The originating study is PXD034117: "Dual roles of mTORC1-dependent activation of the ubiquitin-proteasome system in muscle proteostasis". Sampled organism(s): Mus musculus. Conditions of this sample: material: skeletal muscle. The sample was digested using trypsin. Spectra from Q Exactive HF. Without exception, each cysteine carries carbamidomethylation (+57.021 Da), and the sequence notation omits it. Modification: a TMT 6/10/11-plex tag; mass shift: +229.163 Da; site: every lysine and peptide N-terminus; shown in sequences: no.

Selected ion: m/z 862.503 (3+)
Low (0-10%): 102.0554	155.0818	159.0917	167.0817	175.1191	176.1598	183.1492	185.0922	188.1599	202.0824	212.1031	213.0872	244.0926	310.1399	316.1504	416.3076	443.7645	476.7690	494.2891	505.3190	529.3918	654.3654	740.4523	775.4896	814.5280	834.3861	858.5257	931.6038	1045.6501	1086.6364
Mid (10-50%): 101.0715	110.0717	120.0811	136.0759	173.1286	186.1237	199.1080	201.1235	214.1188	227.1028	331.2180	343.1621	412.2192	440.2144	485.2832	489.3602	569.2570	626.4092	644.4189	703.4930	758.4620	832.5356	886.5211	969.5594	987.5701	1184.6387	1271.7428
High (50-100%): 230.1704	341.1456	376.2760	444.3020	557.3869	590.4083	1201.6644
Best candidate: TILSNQTVDIPENVEITLK
Confidence in the match: 99%
Formula: C109[13C]8H199N25[15N]2O37
Cleavages seen: 17 of 18
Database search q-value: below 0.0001
Precursor neutral mass: 2584.487 Da
Residues the ladder does not order: P11-E12
Peak assignments: 101.0715 Imm-Q, 102.0554 Imm-E, 173.1286 int. LS-CO, 186.1237 int. NV-CO, 199.1080 int. PE-CO, 201.1235 int. LS, 202.0824 int. SN, 214.1188 int. NV, 227.1028 int. PE, 230.1704 intact tag, 244.0926 int. EN, 316.1504 int. TVD, 331.2180 b(1), 341.1456 int. PEN, 343.1621 int. ENV, 376.2760 y(1), 416.3076 a(2), 440.2144 int. PENV, 444.3020 b(2), 489.3602 y(2), 529.3918 a(3), 557.3869 b(3), 569.2570 int. PENVE, 590.4083 y(3), 626.4092 b(4)-H2O, 644.4189 b(4), 703.4930 y(4), 740.4523 b(5)-H2O, 758.4620 b(5), 814.5280 y(5)-H2O, 832.5356 y(5), 858.5257 a(6), 886.5211 b(6), 931.6038 y(6), 969.5594 b(7)-H2O, 987.5701 b(7), 1045.6501 y(7), 1086.6364 b(8), 1184.6387 b(9)-NH3, 1201.6644 b(9), 1271.7428 y(9)